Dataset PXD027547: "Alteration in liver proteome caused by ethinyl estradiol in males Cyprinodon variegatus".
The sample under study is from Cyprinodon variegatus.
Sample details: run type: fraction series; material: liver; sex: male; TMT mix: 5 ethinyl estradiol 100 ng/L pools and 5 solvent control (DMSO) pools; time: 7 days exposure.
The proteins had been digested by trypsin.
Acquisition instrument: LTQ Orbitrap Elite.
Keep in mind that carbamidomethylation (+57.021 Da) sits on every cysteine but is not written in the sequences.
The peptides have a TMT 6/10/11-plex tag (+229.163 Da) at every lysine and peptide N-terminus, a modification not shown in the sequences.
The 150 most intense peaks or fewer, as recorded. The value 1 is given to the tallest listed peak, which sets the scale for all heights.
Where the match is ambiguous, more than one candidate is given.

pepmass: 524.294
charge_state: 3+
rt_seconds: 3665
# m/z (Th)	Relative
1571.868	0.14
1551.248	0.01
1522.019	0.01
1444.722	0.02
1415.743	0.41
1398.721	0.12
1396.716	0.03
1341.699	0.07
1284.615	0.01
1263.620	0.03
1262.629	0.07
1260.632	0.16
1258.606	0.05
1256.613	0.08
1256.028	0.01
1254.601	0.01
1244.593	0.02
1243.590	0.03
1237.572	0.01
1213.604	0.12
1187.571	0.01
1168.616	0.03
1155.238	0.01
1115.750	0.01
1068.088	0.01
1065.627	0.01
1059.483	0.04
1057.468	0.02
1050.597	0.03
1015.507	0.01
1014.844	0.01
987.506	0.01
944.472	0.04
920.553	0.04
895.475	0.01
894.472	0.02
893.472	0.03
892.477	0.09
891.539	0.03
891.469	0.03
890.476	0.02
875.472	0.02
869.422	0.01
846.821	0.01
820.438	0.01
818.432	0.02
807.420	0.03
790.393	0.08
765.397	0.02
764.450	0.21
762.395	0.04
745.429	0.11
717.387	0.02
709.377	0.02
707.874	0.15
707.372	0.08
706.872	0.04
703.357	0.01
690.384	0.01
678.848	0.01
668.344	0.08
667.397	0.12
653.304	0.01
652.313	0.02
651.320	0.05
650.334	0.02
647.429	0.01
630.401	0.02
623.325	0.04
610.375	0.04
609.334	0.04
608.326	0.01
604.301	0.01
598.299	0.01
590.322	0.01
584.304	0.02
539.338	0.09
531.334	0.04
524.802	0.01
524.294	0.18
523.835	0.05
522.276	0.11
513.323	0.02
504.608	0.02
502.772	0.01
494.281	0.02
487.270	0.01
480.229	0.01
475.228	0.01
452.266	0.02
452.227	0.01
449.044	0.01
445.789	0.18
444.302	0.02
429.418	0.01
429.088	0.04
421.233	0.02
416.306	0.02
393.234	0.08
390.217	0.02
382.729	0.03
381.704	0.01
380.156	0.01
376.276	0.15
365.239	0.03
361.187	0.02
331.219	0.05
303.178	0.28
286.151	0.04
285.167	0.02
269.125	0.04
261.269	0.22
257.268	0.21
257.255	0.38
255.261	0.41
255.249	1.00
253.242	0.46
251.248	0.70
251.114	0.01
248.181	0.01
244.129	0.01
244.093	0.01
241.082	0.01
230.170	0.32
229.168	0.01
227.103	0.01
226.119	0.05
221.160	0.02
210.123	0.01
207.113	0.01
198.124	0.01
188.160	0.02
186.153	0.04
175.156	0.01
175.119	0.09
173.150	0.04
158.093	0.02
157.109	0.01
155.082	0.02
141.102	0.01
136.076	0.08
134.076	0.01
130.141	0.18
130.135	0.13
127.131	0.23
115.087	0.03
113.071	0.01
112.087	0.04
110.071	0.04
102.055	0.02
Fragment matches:
  376.276 y1 +K
  539.338 y2 +Y
  610.375 y3 +A
  667.397 y4 +G
  764.450 y5 +P
  382.729 y5++
  920.553 y6 +R
  393.234 b1 +Y
  522.276 b2 +E
  651.320 b3 +E
  807.420 b4 +R
  598.299 b8++
  452.266 y6-NH3++
  790.393 b4-NH3
  944.472 b6-NH3
  1015.507 b7-NH3
  365.239 a1
  494.281 a2
  623.325 a3
  524.294 p+++
  102.055 imm(E)
  112.087 imm(R-NH3)
  136.076 imm(Y)
  230.170 tag ion
  127.131 reporter
  130.135 reporter
  130.141 reporter
Hits:
1) YEERPGAYK, probability 0.90
Mods: only the fixed ones | Calculated monoisotopic mass: 1569.8557 Da | Intensity explained: 24% | Bond coverage: 8 of 8 | Protein: Methionine sulfoxide reductase B1 (A0A3Q2FEJ8) | Position in protein: 58-66